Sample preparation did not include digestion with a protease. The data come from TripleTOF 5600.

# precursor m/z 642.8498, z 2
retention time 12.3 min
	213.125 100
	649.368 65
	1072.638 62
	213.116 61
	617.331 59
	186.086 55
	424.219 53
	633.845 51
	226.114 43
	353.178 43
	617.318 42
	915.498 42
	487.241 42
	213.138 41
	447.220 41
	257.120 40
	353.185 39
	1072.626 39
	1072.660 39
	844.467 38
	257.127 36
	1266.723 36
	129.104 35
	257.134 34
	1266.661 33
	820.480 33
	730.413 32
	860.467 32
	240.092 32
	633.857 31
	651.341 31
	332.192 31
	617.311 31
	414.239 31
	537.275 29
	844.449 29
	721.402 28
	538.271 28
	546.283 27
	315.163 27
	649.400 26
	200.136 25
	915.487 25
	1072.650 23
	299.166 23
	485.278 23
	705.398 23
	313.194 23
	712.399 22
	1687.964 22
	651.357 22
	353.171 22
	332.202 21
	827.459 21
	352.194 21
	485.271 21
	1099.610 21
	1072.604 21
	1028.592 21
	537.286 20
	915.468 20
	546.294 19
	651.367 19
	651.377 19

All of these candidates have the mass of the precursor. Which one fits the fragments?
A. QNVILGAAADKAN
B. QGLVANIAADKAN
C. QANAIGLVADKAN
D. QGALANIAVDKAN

D

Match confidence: 99%
Fragment matches:
- b2+, 186.086
- b3-NH3+, 240.092
- b3+, 257.127
- LAN internal, 299.166
- y3-NH3+, 315.163
- y3+, 332.192
- b4-H2O+, 352.194
- b4-NH3+, 353.185
- AVDK internal, 414.239
- b5-NH3+, 424.219
- y4+, 447.220
- b6-H2O+, 537.275
- b6-NH3+, 538.271
- y5+, 546.283
- y6+, 617.331
- prec-H2O++, 633.845
- b7-NH3+, 651.341
- y7-H2O+, 712.399
- b8-H2O+, 721.402
- y7+, 730.413
- b9-H2O+, 820.480
- y8+, 844.449
- y9+, 915.487
- y10+, 1028.592
- y11+, 1099.610